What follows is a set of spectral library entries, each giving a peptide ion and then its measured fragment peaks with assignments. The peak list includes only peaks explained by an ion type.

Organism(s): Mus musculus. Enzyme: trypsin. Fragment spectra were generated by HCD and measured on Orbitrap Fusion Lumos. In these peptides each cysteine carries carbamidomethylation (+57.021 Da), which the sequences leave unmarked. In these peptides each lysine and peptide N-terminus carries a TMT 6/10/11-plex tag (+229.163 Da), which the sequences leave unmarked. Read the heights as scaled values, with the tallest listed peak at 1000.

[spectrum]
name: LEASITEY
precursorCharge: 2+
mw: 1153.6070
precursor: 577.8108
# m/e,I,label
102.06,17,E immonium
136.08,103,Y immonium
173.13,18,int. SI-CO
182.08,199,y1
201.12,13,int. SI
203.10,125,int. TE-CO
213.09,28,int. TE-H2O
230.17,138,intact tag
231.10,86,int. TE
293.11,188,y2-H2O
315.26,52,a1
343.25,112,b1
444.30,43,a2
472.30,255,b2
515.34,57,a3
543.33,353,b3
602.37,130,a4
612.35,250,b4-H2O
630.37,1000,b4
715.45,106,a5
725.44,99,b5-H2O
743.45,202,b5
816.51,22,a6
826.49,237,b6-H2O
844.50,112,b6
945.55,15,a7
955.53,17,b7-H2O
973.54,30,b7
Probability: 99%

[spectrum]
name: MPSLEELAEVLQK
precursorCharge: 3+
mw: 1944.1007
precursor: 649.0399
# m/e,I,label
102.06,40,E immonium
230.17,479,intact tag
300.16,97,int. AEV
314.17,56,int. ELA
361.21,182,b1
376.28,635,y1
470.26,64,int. EVLQ
486.32,47,y2-H2O
487.31,208,y2-NH3
504.33,566,y2
527.28,58,b3-H2O
545.29,165,b3
617.42,455,y3
630.38,55,a4
658.38,283,b4
716.49,156,y4
787.42,394,b5
845.53,98,y5
888.47,84,a6
916.46,1000,b6
916.57,49,y6
1029.55,142,b7
1100.59,87,b8
1229.63,107,b9
Probability: 99%

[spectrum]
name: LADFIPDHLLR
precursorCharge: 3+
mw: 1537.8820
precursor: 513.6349
# m/e,I,label
120.08,156,F immonium
175.12,109,y1
230.17,319,intact tag
269.68,41,y4 2+
288.20,38,y2
315.26,75,a1
343.25,137,b1
350.15,71,int. PDH
375.71,48,y6 2+
414.29,80,b2
463.23,54,int. IPDH
529.32,1000,b3
538.35,282,y4
648.39,88,a4
653.37,50,y5
676.39,338,b4
750.42,220,y6
789.47,38,b5
Probability: 99%

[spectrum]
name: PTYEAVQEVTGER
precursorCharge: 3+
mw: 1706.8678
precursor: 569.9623
# m/e,I,label
136.08,62,Y immonium
158.09,46,y1-NH3
173.13,34,int. VT-CO
175.12,222,y1
187.07,48,int. GE
201.12,47,int. VT
228.13,50,int. VQ
229.12,39,int. EV
230.17,725,intact tag
240.10,40,int. QE-H2O
258.11,68,int. QE
344.16,40,y3-NH3
361.18,148,y3
400.28,36,a2
400.70,81,y7-H2O 2+
428.27,163,b2
445.20,62,y4-NH3
462.23,294,y4
561.30,311,y5
563.34,70,a3
591.33,234,b3
672.33,45,y6-H2O
690.34,330,y6
692.38,131,a4
720.38,1000,b4
763.42,264,a5
791.41,935,b5
800.39,74,y7-H2O
801.37,200,y7-NH3
818.40,389,y7
862.49,49,a6
890.48,167,b6
917.47,67,y8
1018.54,41,b7
Probability: 99%